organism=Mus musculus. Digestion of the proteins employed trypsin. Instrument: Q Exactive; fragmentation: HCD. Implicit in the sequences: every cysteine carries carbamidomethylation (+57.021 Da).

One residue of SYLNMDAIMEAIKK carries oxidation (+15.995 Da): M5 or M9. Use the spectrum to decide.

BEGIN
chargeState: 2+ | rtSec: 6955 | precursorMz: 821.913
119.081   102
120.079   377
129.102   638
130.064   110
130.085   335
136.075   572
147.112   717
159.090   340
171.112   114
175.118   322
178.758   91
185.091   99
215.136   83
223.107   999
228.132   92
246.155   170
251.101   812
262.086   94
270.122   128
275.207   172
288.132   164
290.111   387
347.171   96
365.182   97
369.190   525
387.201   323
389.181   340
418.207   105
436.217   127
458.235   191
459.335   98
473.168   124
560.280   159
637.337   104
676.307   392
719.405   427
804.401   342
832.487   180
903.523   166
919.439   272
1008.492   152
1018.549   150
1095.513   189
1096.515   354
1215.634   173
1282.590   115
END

SYLNM[+15.9949]DAIMEAIKK, with M5 as the site. The observation of y6 at 719.405, y7 at 832.487 and y8 at 903.523 is consistent with M5 and inconsistent with M9.

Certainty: very strong
Matched peaks:
y1	147.112
y2	275.207
y4	459.335
y6	719.405
y7	832.487
y8	903.523
y9	1018.549
b2	251.101
y1-H2O	129.102
y1-NH3	130.085
y11-CH4SO	1215.634
a2	223.107
Y immonium	136.075